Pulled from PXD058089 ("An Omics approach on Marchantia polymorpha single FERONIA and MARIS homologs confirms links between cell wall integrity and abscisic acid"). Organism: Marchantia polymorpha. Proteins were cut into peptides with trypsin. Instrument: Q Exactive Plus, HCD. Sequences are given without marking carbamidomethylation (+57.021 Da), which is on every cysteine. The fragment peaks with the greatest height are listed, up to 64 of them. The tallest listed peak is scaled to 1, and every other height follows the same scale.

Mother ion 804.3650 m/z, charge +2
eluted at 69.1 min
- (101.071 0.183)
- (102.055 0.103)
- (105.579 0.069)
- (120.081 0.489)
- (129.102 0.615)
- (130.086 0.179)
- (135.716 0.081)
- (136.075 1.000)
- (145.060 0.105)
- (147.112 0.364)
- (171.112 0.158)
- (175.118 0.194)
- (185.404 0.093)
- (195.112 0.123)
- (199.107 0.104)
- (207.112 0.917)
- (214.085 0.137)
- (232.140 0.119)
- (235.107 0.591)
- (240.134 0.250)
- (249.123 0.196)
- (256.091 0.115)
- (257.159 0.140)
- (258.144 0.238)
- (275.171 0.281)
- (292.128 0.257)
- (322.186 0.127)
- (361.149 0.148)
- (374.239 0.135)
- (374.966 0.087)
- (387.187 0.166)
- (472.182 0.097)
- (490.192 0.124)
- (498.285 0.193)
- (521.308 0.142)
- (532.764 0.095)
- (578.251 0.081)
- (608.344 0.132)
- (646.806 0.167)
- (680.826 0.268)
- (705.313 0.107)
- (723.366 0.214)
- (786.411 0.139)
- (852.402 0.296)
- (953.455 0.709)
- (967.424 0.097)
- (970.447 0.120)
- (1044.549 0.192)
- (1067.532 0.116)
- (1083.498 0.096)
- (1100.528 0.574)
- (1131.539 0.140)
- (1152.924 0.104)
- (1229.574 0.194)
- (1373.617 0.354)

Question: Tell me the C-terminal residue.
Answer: K = lysine.

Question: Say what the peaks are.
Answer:
  147.112 y1 +K
  275.171 y2 +Q
  374.239 y3 +V
  521.308 y4 +F
  608.344 y5 +S
  723.366 y6 +D
  852.402 y7 +E
  953.455 y8 +T
  1100.528 y9 +F
  1229.574 y10 +E
  1373.617 y12 +GS
  235.107 b2 +YA
  292.128 b3 +G
  129.102 y1-18
  130.086 y1-17
  257.159 y2-18
  258.144 y2-17
  1083.498 y9-17
  361.149 b4-18
  490.192 b5-18
  207.112 a2
  145.060 internal GS
  249.123 internal FT
  101.071 imm Q
  102.055 imm E
  120.081 imm F
  136.075 imm Y

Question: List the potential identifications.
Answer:
1) YAGSEFTEDSFVQK, 99%

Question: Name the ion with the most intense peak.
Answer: The annotation at m/z 136.075 is imm Y, which stands for the immonium ion of tyrosine.